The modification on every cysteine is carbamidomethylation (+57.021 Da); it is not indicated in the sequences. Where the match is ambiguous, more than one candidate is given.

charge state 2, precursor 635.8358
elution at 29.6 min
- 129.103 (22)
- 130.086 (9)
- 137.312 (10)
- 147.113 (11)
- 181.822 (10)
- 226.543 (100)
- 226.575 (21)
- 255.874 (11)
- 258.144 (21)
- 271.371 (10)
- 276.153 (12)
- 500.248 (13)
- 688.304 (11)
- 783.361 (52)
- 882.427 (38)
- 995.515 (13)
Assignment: REDVPADVIEK
Match probability: 99%
Modified residues: none
Theoretical neutral mass: 1269.6565 Da
Precursor error: +0.4 ppm
Share of listed intensity explained: 53%
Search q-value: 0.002
From protein: Elongation factor Ts (tsf, A0A7V4KC80)
Position in protein: 111-121
Measured neutral mass: 1269.657 Da
Residues whose order the peaks leave open: R1-V4, P5-D7
What each peak is:
- 129.103 (22) (y1-H2O)
- 130.086 (9) (y1-NH3)
- 137.312 (10) (n/a)
- 147.113 (11) (y1)
- 181.822 (10) (n/a)
- 226.543 (100) (n/a)
- 226.575 (21) (n/a)
- 255.874 (11) (n/a)
- 258.144 (21) (y2-H2O)
- 271.371 (10) (n/a)
- 276.153 (12) (y2)
- 500.248 (13) (b4)
- 688.304 (11) (n/a)
- 783.361 (52) (b7)
- 882.427 (38) (b8)
- 995.515 (13) (b9)

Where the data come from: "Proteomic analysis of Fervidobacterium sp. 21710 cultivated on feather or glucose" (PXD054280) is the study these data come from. Sample conditions: organism: Fervidobacterium sp; strain: DSM 21710; genome: CP126500. Protein digestion was performed with trypsin. Mass spectrometer used: Orbitrap Exploris 480.